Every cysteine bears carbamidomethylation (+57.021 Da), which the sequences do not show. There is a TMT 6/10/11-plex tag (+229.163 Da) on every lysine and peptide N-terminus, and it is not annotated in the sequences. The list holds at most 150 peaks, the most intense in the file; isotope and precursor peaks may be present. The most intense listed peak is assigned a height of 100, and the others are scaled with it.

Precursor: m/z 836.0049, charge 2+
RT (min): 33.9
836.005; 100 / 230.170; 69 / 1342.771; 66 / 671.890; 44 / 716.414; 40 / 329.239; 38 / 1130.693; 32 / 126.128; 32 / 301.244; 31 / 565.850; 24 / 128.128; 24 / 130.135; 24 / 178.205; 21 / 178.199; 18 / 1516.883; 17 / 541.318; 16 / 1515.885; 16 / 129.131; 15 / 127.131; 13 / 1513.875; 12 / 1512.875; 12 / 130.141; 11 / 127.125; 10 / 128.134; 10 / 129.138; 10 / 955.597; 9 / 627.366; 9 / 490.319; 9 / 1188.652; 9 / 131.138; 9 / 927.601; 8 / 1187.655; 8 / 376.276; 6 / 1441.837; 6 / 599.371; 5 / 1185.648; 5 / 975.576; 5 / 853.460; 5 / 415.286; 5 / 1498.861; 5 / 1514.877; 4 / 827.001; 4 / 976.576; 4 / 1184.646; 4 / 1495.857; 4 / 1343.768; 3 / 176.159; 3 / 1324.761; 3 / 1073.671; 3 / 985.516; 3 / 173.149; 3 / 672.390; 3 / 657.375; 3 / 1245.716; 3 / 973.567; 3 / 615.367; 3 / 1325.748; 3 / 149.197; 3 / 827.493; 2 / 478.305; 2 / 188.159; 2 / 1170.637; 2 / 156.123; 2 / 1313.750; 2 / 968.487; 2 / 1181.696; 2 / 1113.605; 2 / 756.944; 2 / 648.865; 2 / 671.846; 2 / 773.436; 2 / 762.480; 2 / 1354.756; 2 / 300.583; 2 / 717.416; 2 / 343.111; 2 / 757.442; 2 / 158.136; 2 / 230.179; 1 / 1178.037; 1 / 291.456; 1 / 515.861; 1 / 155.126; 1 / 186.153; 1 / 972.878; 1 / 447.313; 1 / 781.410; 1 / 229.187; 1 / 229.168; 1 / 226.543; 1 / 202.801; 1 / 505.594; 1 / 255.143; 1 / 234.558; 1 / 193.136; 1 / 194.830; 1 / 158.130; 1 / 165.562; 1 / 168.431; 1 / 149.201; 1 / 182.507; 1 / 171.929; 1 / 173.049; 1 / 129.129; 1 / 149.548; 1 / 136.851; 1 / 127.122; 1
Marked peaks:
m/z 376.276: y1
m/z 490.319: y2
m/z 716.414: y4
m/z 1073.671: y5
m/z 1130.693: y6
m/z 565.850: y6++
m/z 1245.716: y7
m/z 1342.771: y8
m/z 671.890: y8++
m/z 329.239: b1
m/z 541.318: b3
m/z 955.597: b5
m/z 478.305: b5++
m/z 1181.696: b7
m/z 1324.761: y8-H2O
m/z 1325.748: y8-NH3
m/z 301.244: a1
m/z 927.601: a5
m/z 827.001: prec-H2O++
m/z 827.493: prec-NH3++
m/z 836.005: prec++
m/z 415.286: internal GK
m/z 627.366: internal PDGK
m/z 853.460: internal PDGKPE
m/z 230.170: whole tag
m/z 126.128: tag reporter
m/z 127.122: tag reporter
m/z 127.125: tag reporter
m/z 127.131: tag reporter
m/z 128.128: tag reporter
m/z 128.134: tag reporter
m/z 129.129: tag reporter
m/z 129.131: tag reporter
m/z 129.138: tag reporter
m/z 130.135: tag reporter
m/z 130.141: tag reporter
m/z 131.138: tag reporter
m/z 672.390: y8++ isotope
m/z 717.416: y4 isotope
m/z 1343.768: y8 isotope
Sequences that fit:
* VPDGKPENK - 0.99
Molecular formula: C66[13C]12H130N15[15N]3O21 | Precursor error: -1.1 ppm | Explained intensity: 75% | Cleavages seen: 7 of 8 | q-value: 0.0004 | Protein match: Inorganic pyrophosphatase 2, mitochondrial (Ppa2, Q91VM9) | Neutral mass: 1669.995 Da

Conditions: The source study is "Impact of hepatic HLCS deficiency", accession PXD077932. Sample origin: Mus musculus. Conditions of this sample: run type: fraction series; material: liver; genotype: Hlcs floxed; time: 24 h fasted; tmt mix: eGFP-injected control and iCre-injected Hlcs liver knockout; fraction: 6. Cleaved with trypsin. Acquired on Orbitrap Fusion Lumos with HCD.